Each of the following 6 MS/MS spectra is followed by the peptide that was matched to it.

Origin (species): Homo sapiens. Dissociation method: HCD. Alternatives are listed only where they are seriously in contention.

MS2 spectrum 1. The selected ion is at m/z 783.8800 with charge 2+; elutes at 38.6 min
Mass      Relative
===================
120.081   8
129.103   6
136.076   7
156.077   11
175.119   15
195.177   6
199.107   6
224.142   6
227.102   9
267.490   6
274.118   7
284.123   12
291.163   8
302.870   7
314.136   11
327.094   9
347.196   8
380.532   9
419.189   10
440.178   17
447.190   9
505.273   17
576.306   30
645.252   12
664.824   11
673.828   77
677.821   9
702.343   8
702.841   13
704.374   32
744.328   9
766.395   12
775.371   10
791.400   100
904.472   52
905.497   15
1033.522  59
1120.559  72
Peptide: YGPESELSQASAATR, almost certain
Precursor mass error: +8.5 ppm; Protein's organism: Homo sapiens; Precursor neutral mass: 1565.745 Da; Residues the ladder does not order: P3-E4, S11-T14
Annotation:
136.076: Y immonium
175.119: y1
199.107: int PE-CO
227.102: int PE
284.123: int GPE
314.136: int PES
419.189: a4
447.190: b4
505.273: y5
576.306: y6
645.252: b6-H2O
664.824: y13-H2O(2+)
673.828: y13(2+)
702.343: y14(2+)
702.841: y14(2+)+i
704.374: y7
775.371: p-NH3(2+)
791.400: y8
904.472: y9
1033.522: y10
1120.559: y11

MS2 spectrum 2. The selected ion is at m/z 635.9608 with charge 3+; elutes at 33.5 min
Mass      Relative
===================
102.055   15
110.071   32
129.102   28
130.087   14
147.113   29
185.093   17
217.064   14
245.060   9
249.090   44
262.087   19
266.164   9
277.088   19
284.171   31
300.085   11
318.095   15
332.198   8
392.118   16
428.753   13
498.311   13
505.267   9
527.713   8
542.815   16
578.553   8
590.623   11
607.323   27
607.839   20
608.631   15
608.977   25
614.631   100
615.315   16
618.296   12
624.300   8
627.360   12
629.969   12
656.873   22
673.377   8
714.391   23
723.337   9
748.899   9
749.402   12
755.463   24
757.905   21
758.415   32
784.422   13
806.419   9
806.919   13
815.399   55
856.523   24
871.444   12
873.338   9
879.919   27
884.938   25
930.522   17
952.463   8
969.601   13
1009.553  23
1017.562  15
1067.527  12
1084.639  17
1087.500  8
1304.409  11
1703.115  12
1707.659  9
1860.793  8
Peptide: M[Oxidation]EDSDVEDLTKETLHK, almost certain
Precursor mass error: -3.5 ppm; Protein's organism: Homo sapiens; Precursor neutral mass: 1904.861 Da; Residues the ladder does not order: S4-V6, E7-L9, T10-E12, T13-L14
Annotation:
102.055: E immonium
110.071: H immonium
129.102: y1-H2O
130.087: y1-NH3
147.113: y1
249.090: a2
277.088: b2
284.171: y2
318.095: int DSD
392.118: b3
428.753: y7(2+)
498.311: y4
607.323: y10(2+)
614.631: p-CH4SO(3+)
629.969: p-H2O(3+)
815.399: y14(2+)
879.919: y15(2+)

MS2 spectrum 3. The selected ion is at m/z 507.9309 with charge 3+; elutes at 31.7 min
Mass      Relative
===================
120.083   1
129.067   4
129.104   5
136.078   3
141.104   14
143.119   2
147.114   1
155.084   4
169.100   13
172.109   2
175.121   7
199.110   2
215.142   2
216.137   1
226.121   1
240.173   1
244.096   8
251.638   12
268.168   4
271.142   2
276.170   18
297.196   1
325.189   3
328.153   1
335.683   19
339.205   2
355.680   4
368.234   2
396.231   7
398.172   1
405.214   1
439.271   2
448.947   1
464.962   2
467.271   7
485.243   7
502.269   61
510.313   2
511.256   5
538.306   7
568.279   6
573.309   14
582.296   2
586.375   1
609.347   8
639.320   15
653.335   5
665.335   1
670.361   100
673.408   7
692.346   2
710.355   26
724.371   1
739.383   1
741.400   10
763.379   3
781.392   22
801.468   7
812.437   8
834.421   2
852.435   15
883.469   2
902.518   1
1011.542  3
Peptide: AGDPGLGAAAAPAPETR, almost certain
Precursor mass error: +8.2 ppm; Protein's organism: Homo sapiens; Precursor neutral mass: 1520.771 Da; Residues the ladder does not order: A1-G2, P4-G5
Annotation:
129.067: b2
141.104: int AP-CO
155.084: int PG
169.100: int AP
175.121: y1
244.096: b3
251.638: y4(2+)
268.168: int PGL
271.142: int GAAA
276.170: y2
325.189: int PGLG
328.153: int PET
335.683: y6(2+)
396.231: int PGLGA
398.172: b5
405.214: y3
485.243: y4-NH3
502.269: y4
511.256: b6
568.279: b7
573.309: y5
639.320: b8
653.335: y6-NH3
670.361: y6
692.346: b9-H2O
710.355: b9
724.371: y7-NH3
741.400: y7
763.379: b10-H2O
781.392: b10
812.437: y8
834.421: b11-H2O
852.435: b11
883.469: y9
1011.542: y11

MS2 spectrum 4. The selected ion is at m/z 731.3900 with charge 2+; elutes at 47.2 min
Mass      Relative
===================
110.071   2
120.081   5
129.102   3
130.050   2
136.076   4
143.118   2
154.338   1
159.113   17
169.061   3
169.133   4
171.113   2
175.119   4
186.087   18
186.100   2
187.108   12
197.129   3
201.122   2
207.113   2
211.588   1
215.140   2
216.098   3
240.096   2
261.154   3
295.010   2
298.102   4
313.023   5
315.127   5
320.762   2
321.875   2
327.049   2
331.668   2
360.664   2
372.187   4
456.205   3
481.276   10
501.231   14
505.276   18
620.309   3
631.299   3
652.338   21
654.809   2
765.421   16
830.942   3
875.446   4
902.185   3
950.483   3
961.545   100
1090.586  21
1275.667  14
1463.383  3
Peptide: SVGQEPVLFSGSVR, almost certain
Precursor mass error: +2.1 ppm; Protein's organism: Homo sapiens; Precursor neutral mass: 1460.765 Da; Residues the ladder does not order: S1-V2, G3-Q4, P6-V7, S10-V13
Annotation:
120.081: F immonium
159.113: a2
169.133: int PV-CO
175.119: y1
186.087: int GQ
187.108: b2
197.129: int PV
315.127: int GQE
372.187: b4
481.276: y9(2+)
501.231: b5
505.276: y5
652.338: y6
765.421: y7
961.545: y9
1090.586: y10
1275.667: y12

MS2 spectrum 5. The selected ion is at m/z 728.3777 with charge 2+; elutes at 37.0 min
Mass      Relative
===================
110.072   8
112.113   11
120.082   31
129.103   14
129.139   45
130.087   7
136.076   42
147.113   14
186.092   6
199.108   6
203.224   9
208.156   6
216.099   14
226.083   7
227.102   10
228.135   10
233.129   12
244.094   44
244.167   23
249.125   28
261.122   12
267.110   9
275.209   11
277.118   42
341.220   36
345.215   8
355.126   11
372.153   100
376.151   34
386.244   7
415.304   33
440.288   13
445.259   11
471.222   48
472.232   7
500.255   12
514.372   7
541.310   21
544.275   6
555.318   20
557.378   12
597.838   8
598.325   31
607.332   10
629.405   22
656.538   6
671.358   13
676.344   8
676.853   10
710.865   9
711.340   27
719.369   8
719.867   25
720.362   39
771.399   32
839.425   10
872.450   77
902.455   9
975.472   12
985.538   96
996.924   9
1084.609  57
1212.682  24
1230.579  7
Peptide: NEQVLTTEHEKK, almost certain
Precursor mass error: +3.0 ppm; Protein's organism: Homo sapiens; Precursor neutral mass: 1454.741 Da; Residues the ladder does not order: T7-E8, H9-E10
Annotation:
110.072: H immonium
129.103: y1-H2O
130.087: y1-NH3
147.113: y1
216.099: a2
226.083: b2-H2O
228.135: int QV
244.094: b2
267.110: int EH
275.209: y2
341.220: int QVL
355.126: b3-NH3
372.153: b3
386.244: y3-H2O
471.222: b4
541.310: y4
598.325: y10-NH3(2+)
671.358: y11(2+)
719.369: p-H2O(2+)
719.867: p-NH3(2+)
771.399: y6
872.450: y7
985.538: y8
1084.609: y9

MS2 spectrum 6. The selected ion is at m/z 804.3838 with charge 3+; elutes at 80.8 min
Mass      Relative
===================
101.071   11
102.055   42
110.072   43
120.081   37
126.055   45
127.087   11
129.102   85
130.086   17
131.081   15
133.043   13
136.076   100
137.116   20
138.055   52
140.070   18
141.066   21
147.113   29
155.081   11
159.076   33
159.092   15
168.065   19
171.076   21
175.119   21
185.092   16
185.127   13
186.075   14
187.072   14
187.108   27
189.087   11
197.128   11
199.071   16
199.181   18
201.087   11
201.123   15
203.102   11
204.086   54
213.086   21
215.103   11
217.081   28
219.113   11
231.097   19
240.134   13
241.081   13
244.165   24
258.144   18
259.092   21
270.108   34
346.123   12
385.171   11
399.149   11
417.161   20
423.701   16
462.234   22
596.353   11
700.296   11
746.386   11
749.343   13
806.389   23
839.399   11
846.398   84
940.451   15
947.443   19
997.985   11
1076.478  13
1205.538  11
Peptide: ASEEAFVKESKEETPGTEWEK, almost certain
Precursor mass error: +5.0 ppm; Protein's organism: Homo sapiens; Precursor neutral mass: 2410.130 Da; Residues the ladder does not order: A1-S2, A5-V7, K8-K11, G16-E18, W19-E20
Annotation:
102.055: E immonium
120.081: F immonium
129.102: y1-H2O
130.086: y1-NH3
131.081: a2
141.066: b2-H2O
147.113: y1
159.076: b2
159.092: W immonium
258.144: y2-H2O
270.108: b3-H2O
346.123: int SEE
385.171: int ETPG
399.149: b4-H2O
417.161: b4
423.701: y7(2+)
462.234: y3
700.296: int PGTEWE
749.343: y6
839.399: y14(2+)
846.398: y7
947.443: y8
997.985: y17(2+)
1076.478: y9
1205.538: y10